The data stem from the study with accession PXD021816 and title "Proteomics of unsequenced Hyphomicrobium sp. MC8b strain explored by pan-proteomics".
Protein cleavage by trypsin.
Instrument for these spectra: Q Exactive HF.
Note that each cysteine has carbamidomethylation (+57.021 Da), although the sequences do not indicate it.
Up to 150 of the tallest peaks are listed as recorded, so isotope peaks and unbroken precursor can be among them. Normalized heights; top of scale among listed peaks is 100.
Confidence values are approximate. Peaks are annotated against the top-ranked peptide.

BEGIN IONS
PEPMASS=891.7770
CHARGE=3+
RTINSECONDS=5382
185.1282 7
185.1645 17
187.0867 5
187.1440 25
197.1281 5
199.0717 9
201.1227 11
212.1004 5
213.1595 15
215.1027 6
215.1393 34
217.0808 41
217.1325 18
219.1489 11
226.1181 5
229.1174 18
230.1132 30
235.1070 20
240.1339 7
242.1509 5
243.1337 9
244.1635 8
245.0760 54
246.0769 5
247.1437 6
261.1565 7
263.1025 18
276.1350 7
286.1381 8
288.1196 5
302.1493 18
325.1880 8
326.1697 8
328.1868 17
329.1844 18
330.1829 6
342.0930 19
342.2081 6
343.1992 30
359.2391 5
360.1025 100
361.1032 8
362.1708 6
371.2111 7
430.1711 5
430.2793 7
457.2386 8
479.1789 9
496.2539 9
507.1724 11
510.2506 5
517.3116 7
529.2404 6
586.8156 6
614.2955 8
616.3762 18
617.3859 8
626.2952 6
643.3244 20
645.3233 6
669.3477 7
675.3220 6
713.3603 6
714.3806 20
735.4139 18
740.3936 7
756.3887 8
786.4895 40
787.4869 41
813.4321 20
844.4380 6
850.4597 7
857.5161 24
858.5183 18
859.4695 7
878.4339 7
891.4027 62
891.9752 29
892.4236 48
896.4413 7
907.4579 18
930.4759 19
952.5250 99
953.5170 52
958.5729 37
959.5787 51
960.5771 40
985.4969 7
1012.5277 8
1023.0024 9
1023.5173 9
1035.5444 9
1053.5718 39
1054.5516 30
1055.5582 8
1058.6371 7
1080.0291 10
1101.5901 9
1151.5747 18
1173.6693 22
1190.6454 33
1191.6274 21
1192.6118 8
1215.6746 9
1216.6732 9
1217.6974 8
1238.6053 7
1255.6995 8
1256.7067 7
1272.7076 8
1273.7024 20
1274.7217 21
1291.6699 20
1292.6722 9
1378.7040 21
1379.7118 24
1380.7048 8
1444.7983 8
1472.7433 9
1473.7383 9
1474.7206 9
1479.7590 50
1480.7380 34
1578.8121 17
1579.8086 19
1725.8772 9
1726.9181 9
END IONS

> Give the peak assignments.
496.2539 [y4] | 643.3244 [y5 +F] | 756.3887 [y6 +L] | 952.5250 [y8 +PV] | 1053.5718 [y9 +T] | 1190.6454 [y10 +H] | 1291.6699 [y11 +T] | 1378.7040 [y12 +S] | 1479.7590 [y13 +T] | 740.3936 [y13 2+] | 1578.8121 [y14 +V] | 1725.8772 [y15 +F] | 245.0760 [b2 +DE] | 360.1025 [b3 +D] | 507.1724 [b4 +F] | 626.2952 [y5-NH3] | 1035.5444 [y9-H2O] | 586.8156 [y10-H2O 2+] | 342.0930 [b3-H2O] | 217.0808 [a2] | 479.1789 [a4] | 325.1880 [int. TQL-H2O] | 329.1844 [int. VTQ] | 343.1992 [int. TQL] | 362.1708 [int. DFV] | 246.0769 [b2 isotope] | 361.1032 [b3 isotope] | 1292.6722 [y11 isotope] | 1379.7118 [y12 isotope] | 1380.7048 [y12 2nd isotope] | 1579.8086 [y14 isotope]

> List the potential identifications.
DEDFVTQLFVTSTHTPVLFFSSR
Probability: 0.99
Probable second peptide in the scan: VGDWALAVGNPFGLGGTVTAGIVSALAR, 3+, precursor 890.49. Ions: 359.2391 [y3] | 430.2793 [y4] | 517.3116 [y5] | 529.2404 [b5] | 616.3762 [y6] | 713.3603 [b7] | 857.5161 [y9] | 958.5729 [y10]